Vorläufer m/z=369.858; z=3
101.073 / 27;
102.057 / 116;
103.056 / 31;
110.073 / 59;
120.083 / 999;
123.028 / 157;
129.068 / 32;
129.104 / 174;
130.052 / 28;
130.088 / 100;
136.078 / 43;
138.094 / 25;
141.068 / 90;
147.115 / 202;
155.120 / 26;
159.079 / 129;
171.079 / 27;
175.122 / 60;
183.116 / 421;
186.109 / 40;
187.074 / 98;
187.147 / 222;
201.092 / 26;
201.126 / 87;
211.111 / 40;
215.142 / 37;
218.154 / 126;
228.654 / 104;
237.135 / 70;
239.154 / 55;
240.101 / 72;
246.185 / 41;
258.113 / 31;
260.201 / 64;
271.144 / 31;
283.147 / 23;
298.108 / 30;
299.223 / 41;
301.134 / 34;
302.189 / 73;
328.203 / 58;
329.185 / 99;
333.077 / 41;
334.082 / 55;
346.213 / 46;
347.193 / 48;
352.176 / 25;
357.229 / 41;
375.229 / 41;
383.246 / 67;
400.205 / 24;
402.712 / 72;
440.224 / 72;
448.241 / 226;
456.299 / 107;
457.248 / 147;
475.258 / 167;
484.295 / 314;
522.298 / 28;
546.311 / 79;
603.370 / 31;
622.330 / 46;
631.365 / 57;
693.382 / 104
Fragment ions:
  147.12 y1 +K
  246.19 y2 +V
  383.25 y3 +H
  546.31 y4 +Y
  693.38 y5 +F
  347.19 y5(2+)
  440.22 y7(2+) +GE
  129.10 y1-18
  130.09 y1-17
  402.71 y6-18(2+)
  211.11 b2-18
  102.06 a1
  201.13 a2
  400.21 int YHV
  110.07 imm. H
  120.08 imm. F
  136.08 imm. Y
Best hit: EVGEFYHVK, highly likely
Mods: none; Molecular formula: C52H74N12O15; Calculated mass: 1106.5397 Da; Share of listed intensity explained: 38%; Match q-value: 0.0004; Residues whose order the peaks leave open: E1-V2, G3-E4

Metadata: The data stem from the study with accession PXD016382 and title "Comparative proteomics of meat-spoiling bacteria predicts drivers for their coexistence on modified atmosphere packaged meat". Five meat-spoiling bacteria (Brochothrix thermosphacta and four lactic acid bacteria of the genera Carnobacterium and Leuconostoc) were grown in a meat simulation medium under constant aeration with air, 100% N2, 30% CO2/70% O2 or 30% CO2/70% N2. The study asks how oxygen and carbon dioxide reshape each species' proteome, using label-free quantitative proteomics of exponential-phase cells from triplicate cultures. Experimental condition: material: bacterial cells; medium: meat simulation medium; time: exponential growth phase. Protease for the digest: trypsin. MS2 spectra: HCD, acquired on Q Exactive HF-X.